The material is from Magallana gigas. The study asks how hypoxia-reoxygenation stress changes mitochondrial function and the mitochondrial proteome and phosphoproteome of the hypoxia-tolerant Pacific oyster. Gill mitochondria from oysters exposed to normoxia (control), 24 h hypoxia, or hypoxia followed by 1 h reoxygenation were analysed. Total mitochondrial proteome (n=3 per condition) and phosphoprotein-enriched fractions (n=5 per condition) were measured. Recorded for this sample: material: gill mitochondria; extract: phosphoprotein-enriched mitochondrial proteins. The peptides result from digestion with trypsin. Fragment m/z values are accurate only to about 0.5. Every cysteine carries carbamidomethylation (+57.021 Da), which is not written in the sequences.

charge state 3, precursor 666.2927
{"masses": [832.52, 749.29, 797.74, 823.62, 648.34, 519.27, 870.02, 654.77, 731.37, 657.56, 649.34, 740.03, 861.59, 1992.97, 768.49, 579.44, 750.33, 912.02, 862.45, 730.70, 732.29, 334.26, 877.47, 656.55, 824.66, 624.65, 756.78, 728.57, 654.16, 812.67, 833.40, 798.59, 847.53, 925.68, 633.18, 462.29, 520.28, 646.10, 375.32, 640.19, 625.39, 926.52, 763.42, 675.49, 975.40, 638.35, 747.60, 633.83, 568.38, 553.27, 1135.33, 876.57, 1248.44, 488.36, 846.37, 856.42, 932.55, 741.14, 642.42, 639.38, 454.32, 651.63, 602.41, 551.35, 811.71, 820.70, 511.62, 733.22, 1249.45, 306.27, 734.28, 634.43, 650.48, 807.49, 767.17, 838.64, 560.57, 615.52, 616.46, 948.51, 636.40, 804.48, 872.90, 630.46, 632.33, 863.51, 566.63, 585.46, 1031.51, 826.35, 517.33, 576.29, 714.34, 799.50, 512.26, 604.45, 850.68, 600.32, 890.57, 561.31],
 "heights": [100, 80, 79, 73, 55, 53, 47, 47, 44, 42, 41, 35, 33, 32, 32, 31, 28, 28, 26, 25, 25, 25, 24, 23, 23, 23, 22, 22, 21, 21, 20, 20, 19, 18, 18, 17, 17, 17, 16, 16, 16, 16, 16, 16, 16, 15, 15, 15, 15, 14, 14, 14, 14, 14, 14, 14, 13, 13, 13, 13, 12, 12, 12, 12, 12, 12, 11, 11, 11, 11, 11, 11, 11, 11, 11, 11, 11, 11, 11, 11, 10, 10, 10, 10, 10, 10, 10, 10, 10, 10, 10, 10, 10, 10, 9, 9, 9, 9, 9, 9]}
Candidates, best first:
#1 FWPDWNECITEGWTR	99%
Modified residues: only the fixed ones; Error: -0.6 ppm; Matched intensity: 33%; Backbone bonds with an ion: 12 of 14; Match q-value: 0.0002; Measured neutral mass: 1995.856 Da; Order not shown by the fragments: P3-W5
Peak labels:
* 334.26 = b2
* 375.32 = y6^2
* 462.29 = y3
* 488.36 = b7^2
* 511.62 = y8^2
* 519.27 = y4
* 520.28 = y4 isotope
* 568.38 = b8^2
* 576.29 = y9^2
* 633.18 = y10^2
* 648.34 = y5
* 675.49 = b10^2
* 714.34 = b5-H2O
* 740.03 = b11^2
* 749.29 = y6
* 750.33 = y6 isotope
* 768.49 = b12^2
* 832.52 = y13^2
* 846.37 = b6
* 861.59 = b13^2
* 912.02 = b14^2
* 925.68 = y14^2
* 975.40 = b7
* 1248.44 = b9
* 1249.45 = b9 isotope